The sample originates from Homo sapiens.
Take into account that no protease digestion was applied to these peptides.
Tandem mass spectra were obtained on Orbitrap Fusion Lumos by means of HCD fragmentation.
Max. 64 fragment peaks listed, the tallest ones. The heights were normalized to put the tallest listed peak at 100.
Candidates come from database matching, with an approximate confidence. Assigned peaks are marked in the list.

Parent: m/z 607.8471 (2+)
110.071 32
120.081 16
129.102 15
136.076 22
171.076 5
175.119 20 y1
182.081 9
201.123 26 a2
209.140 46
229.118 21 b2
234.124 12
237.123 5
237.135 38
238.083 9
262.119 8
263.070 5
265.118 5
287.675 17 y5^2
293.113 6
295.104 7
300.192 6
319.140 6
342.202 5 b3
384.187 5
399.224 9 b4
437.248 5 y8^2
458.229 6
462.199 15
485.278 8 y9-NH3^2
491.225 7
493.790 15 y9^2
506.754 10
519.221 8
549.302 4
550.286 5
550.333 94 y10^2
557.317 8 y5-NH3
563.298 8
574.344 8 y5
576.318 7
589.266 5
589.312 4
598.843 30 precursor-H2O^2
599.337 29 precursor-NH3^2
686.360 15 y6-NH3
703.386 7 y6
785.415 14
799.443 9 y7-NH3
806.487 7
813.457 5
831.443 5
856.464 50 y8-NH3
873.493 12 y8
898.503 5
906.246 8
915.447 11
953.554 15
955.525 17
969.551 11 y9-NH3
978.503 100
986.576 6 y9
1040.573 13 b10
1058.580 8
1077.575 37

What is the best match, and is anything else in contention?
DLIGLEGRVSR
Conf.: firm, 99%
Could also be: none in contention
Apparently also in the isolation window: HVFDRPYPLA (2+), giving b2 237.135, y3 300.192, b7 915.447, y8 978.503, y9 1077.575